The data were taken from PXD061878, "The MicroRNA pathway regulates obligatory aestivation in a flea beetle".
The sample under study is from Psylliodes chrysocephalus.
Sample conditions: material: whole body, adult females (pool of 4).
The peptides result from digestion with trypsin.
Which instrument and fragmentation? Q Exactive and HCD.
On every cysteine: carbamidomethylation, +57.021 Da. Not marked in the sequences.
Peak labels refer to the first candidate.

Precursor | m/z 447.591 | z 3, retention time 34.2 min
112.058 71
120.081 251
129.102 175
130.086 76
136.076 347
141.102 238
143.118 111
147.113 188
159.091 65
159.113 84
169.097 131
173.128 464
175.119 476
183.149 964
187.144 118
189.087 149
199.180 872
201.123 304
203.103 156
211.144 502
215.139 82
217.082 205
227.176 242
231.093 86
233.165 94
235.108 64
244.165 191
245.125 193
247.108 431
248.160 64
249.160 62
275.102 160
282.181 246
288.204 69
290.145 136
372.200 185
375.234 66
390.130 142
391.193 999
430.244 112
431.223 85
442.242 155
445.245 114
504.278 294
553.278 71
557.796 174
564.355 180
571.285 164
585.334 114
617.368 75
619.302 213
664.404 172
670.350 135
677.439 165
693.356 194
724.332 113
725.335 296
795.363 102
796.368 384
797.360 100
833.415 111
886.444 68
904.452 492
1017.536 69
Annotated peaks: 129.102 y1-H2O | 130.086 y1-NH3 | 136.076 imm(Y) | 147.113 y1 | 199.180 a2 | 227.176 b2 | 248.160 y2 | 282.181 int PIA | 372.200 y10³⁺ | 442.242 y4 | 445.245 int PIAY | 553.278 y5-H2O | 557.796 y10²⁺ | 571.285 y5 | 670.350 y6 | 833.415 y7 | 886.444 y8-H2O | 904.452 y8 | 1017.536 y9
Ranked matches:
* IIPIAYVEGHTK 0.99
Formula: C63H101N15O17; Backbone bonds with an ion: 9 of 11; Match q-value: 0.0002